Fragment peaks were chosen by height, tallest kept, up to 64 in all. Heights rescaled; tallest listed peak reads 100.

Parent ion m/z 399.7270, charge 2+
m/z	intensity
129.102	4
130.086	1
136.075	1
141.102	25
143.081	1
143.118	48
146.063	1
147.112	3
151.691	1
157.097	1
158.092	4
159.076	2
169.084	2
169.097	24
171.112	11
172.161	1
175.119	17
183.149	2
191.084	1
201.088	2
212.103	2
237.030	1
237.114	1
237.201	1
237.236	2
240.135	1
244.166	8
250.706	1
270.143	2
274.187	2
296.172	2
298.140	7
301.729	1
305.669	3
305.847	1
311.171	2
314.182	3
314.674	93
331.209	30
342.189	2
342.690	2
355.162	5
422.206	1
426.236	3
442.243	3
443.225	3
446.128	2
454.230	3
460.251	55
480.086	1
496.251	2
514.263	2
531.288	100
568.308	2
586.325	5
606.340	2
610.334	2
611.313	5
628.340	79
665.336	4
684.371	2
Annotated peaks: 129.102 (int(GV-CO)), 141.102 (int(PA-CO)), 143.118 (a2), 157.097 (int(GV)), 158.092 (y1-NH3), 169.097 (int(PA)), 171.112 (b2), 175.119 (y1), 201.088 (int(AE)), 274.187 (y2), 298.140 (int(PAE)), 305.669 (y6-H2O++), 314.182 (y3-NH3), 314.674 (y6++), 331.209 (y3), 355.162 (int(PAEG)), 442.243 (y4-H2O), 443.225 (y4-NH3), 454.230 (int(PAEGV)), 460.251 (y4), 514.263 (y5-NH3), 531.288 (y5), 610.334 (y6-H2O), 611.313 (y6-NH3), 628.340 (y6)
Putative peptide: AVPAEGVR
Probability correct: 99%
Lower-ranked matches: none found
Modified residues: none | Monoisotopic mass: 797.4396 Da | Mass error: -0.1 ppm | Matched intensity: 88% | Bond coverage: 6 of 7 | Source protein: Mannosyl-oligosaccharide glucosidase (MOGS, Q13724) | Order not shown by the fragments: A1-V2

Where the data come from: Taxon: Homo sapiens. Experimental condition: strain: HEK 293 Jump In T-REx; material: cells; genotype: overexpression of strep-HA-tagged SLC15A3; treatment: doxycycline induction; dose: 1 µg/mL doxycycline; time: 24 h induction; medium: high-glucose DMEM with 10% FBS; extract: StrepTactin affinity purification. Digestion of the proteins employed trypsin. The fragmentation method was HCD, and the measurements were made on Q Exactive.